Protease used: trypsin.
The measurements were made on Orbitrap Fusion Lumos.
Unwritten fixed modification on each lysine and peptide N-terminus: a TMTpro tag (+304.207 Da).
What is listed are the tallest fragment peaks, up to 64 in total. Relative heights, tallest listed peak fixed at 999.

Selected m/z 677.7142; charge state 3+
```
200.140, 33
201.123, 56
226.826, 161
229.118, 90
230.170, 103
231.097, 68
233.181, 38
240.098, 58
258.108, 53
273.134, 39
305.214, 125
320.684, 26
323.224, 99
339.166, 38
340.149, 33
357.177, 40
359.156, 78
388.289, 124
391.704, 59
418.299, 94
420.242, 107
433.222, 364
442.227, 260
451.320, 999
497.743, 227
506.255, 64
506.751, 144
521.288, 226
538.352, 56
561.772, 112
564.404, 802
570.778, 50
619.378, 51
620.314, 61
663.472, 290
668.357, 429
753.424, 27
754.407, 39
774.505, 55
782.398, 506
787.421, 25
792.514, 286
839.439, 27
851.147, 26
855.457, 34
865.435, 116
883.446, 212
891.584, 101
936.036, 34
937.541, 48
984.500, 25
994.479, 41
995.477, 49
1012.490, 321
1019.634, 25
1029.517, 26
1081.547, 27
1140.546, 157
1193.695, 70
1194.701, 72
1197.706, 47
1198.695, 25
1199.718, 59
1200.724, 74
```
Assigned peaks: 451.32 is y1, 564.40 is y2, 663.47 is y3, 792.51 is y4, 891.58 is y5, 1019.63 is y6, 420.24 is b1, 521.29 is b2, 668.36 is b3, 782.40 is b4, 883.45 is b5, 1012.49 is b6, 1140.55 is b7, 774.51 is y4-H2O, 865.44 is b5-H2O, 994.48 is b6-H2O, 754.41 is a4, 855.46 is a5, 984.50 is a6, 201.12 is internal VE-CO, 229.12 is internal VE, 231.10 is internal TE, 240.10 is internal EQ-H2O, 258.11 is internal EQ, 339.17 is internal EQV-H2O, 357.18 is internal EQV, 359.16 is internal TEQ, 305.21 is whole tag, 995.48 is b6-H2O isotope
Top hit: DTFNTEQVEVIK
How sure: 99%
Calculated monoisotopic mass: 2030.1181 Da
Matched intensity: 66%
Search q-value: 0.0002
Precursor neutral mass: 2030.121 Da